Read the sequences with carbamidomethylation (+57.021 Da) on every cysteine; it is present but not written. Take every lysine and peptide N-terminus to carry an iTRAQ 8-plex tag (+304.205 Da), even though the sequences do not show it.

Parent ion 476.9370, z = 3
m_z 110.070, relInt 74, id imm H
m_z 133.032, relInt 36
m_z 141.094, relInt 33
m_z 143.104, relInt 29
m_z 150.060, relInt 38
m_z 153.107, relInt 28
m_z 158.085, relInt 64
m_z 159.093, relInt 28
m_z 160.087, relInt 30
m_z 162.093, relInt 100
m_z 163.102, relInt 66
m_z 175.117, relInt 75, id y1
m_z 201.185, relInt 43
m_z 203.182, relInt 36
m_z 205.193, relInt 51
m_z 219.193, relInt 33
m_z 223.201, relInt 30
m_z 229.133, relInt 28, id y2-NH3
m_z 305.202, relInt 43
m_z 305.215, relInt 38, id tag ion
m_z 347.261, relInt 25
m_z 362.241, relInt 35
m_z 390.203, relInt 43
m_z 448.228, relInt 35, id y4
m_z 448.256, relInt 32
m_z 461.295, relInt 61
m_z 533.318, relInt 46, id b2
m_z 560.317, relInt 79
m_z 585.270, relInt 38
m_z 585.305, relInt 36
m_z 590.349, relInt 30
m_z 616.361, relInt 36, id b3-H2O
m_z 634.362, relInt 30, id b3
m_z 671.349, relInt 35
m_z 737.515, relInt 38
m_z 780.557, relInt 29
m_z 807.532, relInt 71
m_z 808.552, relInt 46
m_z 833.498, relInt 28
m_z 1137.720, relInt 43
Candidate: VETPLHMAAR (fairly confident)
Modified residues: only the fixed ones; Formula: C55[13C]7H105N18[15N]O17S; Stretches of unproven order: V1-E2, P4-H6, M7-A9

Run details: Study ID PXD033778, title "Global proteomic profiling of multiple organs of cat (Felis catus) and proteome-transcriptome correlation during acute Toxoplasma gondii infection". The analysed material came from Felis catus. Recorded for this sample: time: 7 days post-infection. Proteolysis was carried out with trypsin. Tandem mass spectra were obtained on TripleTOF 5600.